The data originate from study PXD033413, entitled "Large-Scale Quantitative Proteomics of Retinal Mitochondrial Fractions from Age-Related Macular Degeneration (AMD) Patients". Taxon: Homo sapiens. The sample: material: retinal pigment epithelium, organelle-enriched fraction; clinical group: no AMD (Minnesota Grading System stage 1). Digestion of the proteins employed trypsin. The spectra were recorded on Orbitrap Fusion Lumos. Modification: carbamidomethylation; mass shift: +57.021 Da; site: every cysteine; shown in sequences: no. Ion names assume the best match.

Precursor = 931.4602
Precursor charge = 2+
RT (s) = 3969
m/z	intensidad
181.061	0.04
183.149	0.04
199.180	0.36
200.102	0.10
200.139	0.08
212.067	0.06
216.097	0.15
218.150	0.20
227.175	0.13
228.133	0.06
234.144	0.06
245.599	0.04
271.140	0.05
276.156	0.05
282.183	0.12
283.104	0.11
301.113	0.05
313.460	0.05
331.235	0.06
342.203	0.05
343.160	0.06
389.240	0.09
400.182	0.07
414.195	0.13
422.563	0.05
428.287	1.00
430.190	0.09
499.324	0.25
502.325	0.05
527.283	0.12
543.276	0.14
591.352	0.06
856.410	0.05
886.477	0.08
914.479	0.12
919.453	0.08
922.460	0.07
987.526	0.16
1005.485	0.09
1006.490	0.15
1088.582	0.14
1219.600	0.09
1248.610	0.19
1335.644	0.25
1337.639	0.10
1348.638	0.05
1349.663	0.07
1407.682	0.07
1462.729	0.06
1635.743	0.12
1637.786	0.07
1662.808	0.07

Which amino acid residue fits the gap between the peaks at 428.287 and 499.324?
Taking the difference yields 71.037, in agreement with alanine (A), residue mass 71.037.

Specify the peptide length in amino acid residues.
17 residues.

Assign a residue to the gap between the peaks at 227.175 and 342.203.
A residue mass of 115.027, that of serine (S) with formylation, matches the observed gap of 115.028.

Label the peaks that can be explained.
{"199.180": "a2", "200.139": "y2-H2O", "216.097": "int TN", "218.150": "y2", "227.175": "b2", "282.183": "int LAP", "283.104": "int S[Formyl]NA-H2O", "301.113": "int S[Formyl]NA", "331.235": "y3", "342.203": "b3", "343.160": "int IS[Formyl]N", "414.195": "int IS[Formyl]NA", "428.287": "y4", "499.324": "y5", "527.283": "b5", "886.477": "y8", "922.460": "prec-H2O(2+)", "987.526": "y9", "1088.582": "y10", "1248.610": "y11", "1335.644": "y12", "1635.743": "y15"}

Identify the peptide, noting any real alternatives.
{"IIS[Formyl]NASCTTNCLAPLAK": "strong, 90%"}